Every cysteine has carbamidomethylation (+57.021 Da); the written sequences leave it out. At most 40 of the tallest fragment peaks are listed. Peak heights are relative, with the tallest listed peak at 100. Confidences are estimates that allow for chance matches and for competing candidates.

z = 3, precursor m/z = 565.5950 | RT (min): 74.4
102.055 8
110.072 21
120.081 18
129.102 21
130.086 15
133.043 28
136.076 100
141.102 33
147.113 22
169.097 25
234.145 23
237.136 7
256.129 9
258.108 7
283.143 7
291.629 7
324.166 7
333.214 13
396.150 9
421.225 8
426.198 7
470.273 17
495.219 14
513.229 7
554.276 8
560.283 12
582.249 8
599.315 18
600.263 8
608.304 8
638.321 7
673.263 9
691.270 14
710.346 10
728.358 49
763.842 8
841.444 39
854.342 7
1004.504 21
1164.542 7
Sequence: PASSTSCYLEEHVSK
Assignment confidence: secure
Modifications: only the fixed ones | Molecular formula: C71H111N19O27S | Calculated monoisotopic mass: 1693.7618 Da | Mass error: +0.8 ppm | Bonds covered: 11 of 14 | Protein match: Cytochrome P450 1A1 (CYP1A1, P04798) | Position in protein: 151-165 | Organism: Homo sapiens | Measured neutral mass: 1693.763 Da | Stretches of unproven order: P1-A2, S4-S6
Labelled peaks: 147.113 [y1 +K], 234.145 [y2 +S], 333.214 [y3 +V], 470.273 [y4 +H], 599.315 [y5 +E], 728.358 [y6 +E], 841.444 [y7 +L], 421.225 [y7^2], 1004.504 [y8 +Y], 1164.542 [y9 +C], 763.842 [y13^2], 169.097 [b2 +PA], 256.129 [b3 +S], 691.270 [b7], 854.342 [b8 +Y], 129.102 [y1-H2O], 130.086 [y1-NH3], 710.346 [y6-H2O], 426.198 [b5-H2O], 513.229 [b6-H2O], 673.263 [b7-H2O], 141.102 [a2], 237.136 [internal HV], 324.166 [internal HVS], 396.150 [internal EEH], 495.219 [internal EEHV], 102.055 [Imm-E], 110.072 [Imm-H], 133.043 [Imm-C(cam)], 136.076 [Imm-Y]

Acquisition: The analysed material came from Homo sapiens. Experimental condition: method: Q Exactive, LC-MS/MS. For these spectra the fragmentation method was HCD.